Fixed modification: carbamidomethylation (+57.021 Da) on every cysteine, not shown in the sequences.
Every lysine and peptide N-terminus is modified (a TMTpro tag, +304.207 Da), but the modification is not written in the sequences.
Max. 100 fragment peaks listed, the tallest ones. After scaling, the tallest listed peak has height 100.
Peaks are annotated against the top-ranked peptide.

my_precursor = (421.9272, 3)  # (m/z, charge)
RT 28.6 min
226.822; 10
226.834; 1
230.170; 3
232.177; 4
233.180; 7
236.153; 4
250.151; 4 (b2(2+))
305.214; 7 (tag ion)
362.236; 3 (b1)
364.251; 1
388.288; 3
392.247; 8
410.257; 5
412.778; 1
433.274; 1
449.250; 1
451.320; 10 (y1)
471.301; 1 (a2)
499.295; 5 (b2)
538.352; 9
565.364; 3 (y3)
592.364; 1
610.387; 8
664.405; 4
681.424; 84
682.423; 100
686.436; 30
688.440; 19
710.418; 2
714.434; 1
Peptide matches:
#1 GHVTGGK (90%)
Mods: only the fixed ones; Elemental formula: C43[13C]14H96N12[15N]4O15; Error: +0.4 ppm; Matched intensity: 10%; Cleavages seen: 4 of 6; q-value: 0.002; Precursor neutral mass: 1262.760 Da; Order taken from the database: V3-T4

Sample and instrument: The protease used was trypsin. Instrument used: Orbitrap Fusion Lumos.